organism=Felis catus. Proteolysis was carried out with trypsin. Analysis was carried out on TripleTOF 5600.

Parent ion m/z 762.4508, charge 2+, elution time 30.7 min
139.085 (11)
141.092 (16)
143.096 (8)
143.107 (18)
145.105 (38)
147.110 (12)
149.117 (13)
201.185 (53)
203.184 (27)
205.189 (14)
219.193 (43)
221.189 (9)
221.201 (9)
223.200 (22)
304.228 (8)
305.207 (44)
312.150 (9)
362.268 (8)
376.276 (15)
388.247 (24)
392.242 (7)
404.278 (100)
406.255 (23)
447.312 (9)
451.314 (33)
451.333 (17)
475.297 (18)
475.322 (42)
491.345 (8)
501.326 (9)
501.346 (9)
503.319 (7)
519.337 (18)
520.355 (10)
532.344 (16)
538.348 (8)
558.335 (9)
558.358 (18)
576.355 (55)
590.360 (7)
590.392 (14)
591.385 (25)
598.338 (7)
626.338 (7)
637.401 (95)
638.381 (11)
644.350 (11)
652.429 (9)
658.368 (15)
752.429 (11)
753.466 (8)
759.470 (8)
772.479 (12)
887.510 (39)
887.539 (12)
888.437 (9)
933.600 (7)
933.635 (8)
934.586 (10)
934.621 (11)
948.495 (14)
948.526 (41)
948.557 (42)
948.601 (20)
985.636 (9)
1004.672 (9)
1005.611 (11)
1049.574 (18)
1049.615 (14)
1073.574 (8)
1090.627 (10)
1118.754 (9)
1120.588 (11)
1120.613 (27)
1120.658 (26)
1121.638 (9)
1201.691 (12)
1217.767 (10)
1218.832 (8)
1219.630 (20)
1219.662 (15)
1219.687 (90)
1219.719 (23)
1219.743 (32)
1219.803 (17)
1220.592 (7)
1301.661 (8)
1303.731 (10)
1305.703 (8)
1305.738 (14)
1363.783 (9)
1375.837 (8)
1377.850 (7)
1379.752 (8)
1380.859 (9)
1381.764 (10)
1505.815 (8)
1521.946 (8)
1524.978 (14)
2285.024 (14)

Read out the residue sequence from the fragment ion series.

Neutral precursor mass: 1522.887 Da, from m/z 762.4508 at charge 2+.

From a start of water plus a proton (19.018), the y ions read from the C-terminal end:
y1 451.314: +432.296 = K(+304.21)
y2 637.401: +186.087 = W
y3 752.429: +115.028 = D
y5 948.557: +196.128 = a gap consistent with P + V
How far from the last y ion to MH+? 575.34 = a gap consistent with D + R, after taking off the terminal +304.21

b ladder from the N-terminus, baseline proton = 1.007:
b1 404.278: +403.271 = V with the terminal +304.21
b2 475.322: +71.044 = A
b3 576.355: +101.033 = T
b5 772.479: +196.124 = a gap consistent with P + V
b6 887.510: +115.031 = D
b7 1073.574: +186.064 = W
The whole peptide (MH+ - H2O) lies 432.31 above the last b ion, matching K(+304.21)

Combined: [iTRAQ8plex]-VAT<gap 196.124>DWK[iTRAQ8plex]. These steps give only the mass of each gap.

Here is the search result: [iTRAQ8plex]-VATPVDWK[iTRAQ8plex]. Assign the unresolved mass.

196.124 = PV (calculated 196.121)
Whole peptide: calculated 1522.897 Da, measured 1522.887.

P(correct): 0.98
Matched peaks: 451.314 is y1; 637.401 is y2; 752.429 is y3; 948.557 is y5; 1049.574 is y6; 1120.613 is y7; 404.278 is b1; 475.322 is b2; 576.355 is b3; 772.479 is b5; 887.510 is b6; 1073.574 is b7; 558.358 is b3-H2O; 376.276 is a1; 447.312 is a2